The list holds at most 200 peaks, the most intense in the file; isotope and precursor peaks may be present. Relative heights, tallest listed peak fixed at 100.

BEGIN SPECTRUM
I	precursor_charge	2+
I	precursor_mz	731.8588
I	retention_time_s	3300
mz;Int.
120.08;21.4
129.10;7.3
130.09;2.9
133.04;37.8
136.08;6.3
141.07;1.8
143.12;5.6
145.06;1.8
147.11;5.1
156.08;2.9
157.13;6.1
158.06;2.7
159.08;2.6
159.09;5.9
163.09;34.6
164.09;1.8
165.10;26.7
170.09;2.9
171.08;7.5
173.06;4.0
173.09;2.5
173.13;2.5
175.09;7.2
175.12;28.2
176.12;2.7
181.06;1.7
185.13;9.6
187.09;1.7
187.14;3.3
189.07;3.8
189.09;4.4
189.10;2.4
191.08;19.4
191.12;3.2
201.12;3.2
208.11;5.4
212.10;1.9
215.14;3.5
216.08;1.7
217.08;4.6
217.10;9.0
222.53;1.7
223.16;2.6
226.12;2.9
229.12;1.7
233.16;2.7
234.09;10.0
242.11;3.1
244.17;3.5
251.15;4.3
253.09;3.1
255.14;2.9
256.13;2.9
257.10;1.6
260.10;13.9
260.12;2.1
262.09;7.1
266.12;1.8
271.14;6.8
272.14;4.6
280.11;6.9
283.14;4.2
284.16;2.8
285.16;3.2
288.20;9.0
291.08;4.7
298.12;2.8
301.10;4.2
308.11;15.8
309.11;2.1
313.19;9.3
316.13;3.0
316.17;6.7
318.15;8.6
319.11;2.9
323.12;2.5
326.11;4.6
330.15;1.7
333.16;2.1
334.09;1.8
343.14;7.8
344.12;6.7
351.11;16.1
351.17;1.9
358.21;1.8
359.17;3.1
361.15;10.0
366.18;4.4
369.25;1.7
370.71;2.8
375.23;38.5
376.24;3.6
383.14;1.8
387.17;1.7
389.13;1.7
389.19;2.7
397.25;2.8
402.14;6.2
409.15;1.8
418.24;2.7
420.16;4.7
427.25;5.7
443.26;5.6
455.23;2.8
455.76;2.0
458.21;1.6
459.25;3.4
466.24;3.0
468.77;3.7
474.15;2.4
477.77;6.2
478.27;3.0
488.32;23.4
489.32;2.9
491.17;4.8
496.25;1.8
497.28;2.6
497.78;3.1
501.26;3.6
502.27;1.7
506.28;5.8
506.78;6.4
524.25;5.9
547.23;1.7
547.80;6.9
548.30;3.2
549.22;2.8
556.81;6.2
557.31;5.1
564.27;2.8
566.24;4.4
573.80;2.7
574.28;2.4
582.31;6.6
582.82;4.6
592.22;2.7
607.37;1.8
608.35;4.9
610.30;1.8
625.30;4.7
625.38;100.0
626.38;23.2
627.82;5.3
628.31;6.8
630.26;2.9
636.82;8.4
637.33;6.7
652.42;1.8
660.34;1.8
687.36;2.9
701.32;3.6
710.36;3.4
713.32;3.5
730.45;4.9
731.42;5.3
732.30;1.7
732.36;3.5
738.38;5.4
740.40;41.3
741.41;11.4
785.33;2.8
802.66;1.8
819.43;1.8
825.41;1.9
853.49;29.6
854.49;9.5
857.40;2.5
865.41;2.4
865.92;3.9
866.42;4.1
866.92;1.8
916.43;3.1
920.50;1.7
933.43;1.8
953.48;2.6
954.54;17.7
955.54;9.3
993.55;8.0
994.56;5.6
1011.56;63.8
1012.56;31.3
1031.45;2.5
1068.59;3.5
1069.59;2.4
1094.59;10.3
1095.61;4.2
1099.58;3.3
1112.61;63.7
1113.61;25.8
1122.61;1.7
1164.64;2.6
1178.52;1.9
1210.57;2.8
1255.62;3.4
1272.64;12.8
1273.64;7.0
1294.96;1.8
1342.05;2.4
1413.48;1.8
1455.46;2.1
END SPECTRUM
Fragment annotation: 175.12: y1 +R; 288.20: y2 +I; 375.23: y3 +S; 488.32: y4 +I; 625.38: y5 +H; 740.40: y6 +D; 370.71: y6²⁺; 853.49: y7 +L; 427.25: y7²⁺; 954.54: y8 +T; 477.77: y8²⁺; 1011.56: y9 +G; 506.28: y9²⁺; 1112.61: y10 +T; 556.81: y10²⁺; 1272.64: y11 +C(+57.02); 636.82: y11²⁺; 191.08: b1 +(+43.01)-F; 351.11: b2 +C(+57.02); 358.21: y3-NH3; 607.37: y5-H2O; 608.35: y5-NH3; 418.24: y7-H2O²⁺; 468.77: y8-H2O²⁺; 993.55: y9-H2O; 497.28: y9-H2O²⁺; 1094.59: y10-H2O; 547.80: y10-H2O²⁺; 627.82: y11-H2O²⁺; 628.31: y11-NH3²⁺; 491.17: b4-H2O; 592.22: b5-H2O; 163.09: a1; 323.12: a2; 141.07: internal TG-H2O; 159.08: internal TG; 173.13: internal IS-CO; 187.14: internal TL-CO; 201.12: internal IS; 215.14: internal TL; 223.16: internal HI-CO; 229.12: internal LD; 234.09: internal C(+57.02)T-CO; 242.11: internal TGT-H2O; 251.15: internal HI; 253.09: internal DH; 260.12: internal TGT; 262.09: internal C(+57.02)T; 301.10: internal C(+57.02)TG-H2O; 319.11: internal C(+57.02)TG; 366.18: internal LDH; 420.16: internal C(+57.02)TGT; 120.08: Imm-F; 133.04: Imm-C(cam); 164.09: a1 13C; 176.12: y1 13C; 376.24: y3 13C; 478.27: y8²⁺ 13C; 489.32: y4 13C; 497.78: y9-H2O²⁺ 13C; 506.78: y9²⁺ 13C; 548.30: y10-H2O²⁺ 13C; 557.31: y10²⁺ 13C; 626.38: y5 13C; 637.33: y11²⁺ 13C; 741.41: y6 13C; 854.49: y7 13C; 955.54: y8 13C; 994.56: y9-H2O 13C; 1012.56: y9 13C; 1113.61: y10 13C; 1273.64: y11 13C
ID: (+43.01)-FC(+57.02)TGTLDHISIR [99%]
Modified residues: carbamylation on the N-terminus and carbamidomethylation on C2
Calculated mass: 1461.7034 Da
Mass error: -0.3 ppm
Matched intensity: 64%
Protein match: [F-actin]-monooxygenase MICAL1 (MICAL1, Q8TDZ2)
Species: Homo sapiens

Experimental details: Origin (species): Homo sapiens. Sample details: clinical group: histologically normal; time: adult; material: monocytes; extract: basic reversed-phase peptide fractionation; method: basic reversed-phase fractionation, LTQ Orbitrap Elite; fraction: 25. The protease here was trypsin. The fragmentation method was HCD.